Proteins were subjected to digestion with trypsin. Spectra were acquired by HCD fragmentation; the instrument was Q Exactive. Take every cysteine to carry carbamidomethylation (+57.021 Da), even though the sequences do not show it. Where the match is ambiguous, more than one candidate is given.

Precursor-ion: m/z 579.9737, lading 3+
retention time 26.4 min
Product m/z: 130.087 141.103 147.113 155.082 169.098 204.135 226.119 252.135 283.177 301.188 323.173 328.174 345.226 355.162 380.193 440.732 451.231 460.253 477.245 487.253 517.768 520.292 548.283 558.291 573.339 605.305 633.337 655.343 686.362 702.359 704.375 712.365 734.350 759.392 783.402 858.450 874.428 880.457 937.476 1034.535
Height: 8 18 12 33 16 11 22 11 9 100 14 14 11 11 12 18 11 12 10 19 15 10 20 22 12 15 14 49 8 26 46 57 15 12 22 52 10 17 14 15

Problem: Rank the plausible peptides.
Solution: VGPPGPAGAPGPAGPAGEPGK (0.99)

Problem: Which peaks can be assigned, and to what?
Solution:
y1-17: 130.087
internal PA-28: 141.103
y1: 147.113
internal GP: 155.082
internal PA: 169.098
y2: 204.135
internal GPA: 226.119
internal GPP: 252.135
y3-18: 283.177
y3: 301.188
internal PGPA: 323.173
y7^2: 328.174
internal PAGE: 355.162
internal PGPAG: 380.193
y10^2: 440.732
internal PGPAGA: 451.231
internal PPGPAG: 477.245
y5: 487.253
y12^2: 517.768
y6: 558.291
b8: 633.337
y7: 655.343
b9-18: 686.362
b9: 704.375
y8: 712.365
y9: 783.402
b11: 858.450
y10: 880.457
y11: 937.476
y12: 1034.535

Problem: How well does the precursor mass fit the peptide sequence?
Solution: The theoretical value, m/z 579.9688, yields a relative error of +8.4 ppm.

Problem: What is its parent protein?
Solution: Collagen alpha-2(V) chain (Col5a2, Q3U962), residues 915 to 935.

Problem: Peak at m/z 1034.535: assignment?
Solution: Identity of m/z 1034.535: y12 - the last 12 residues (PGPAGPAGEPGK), charge 1+.

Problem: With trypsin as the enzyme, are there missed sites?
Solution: There are none.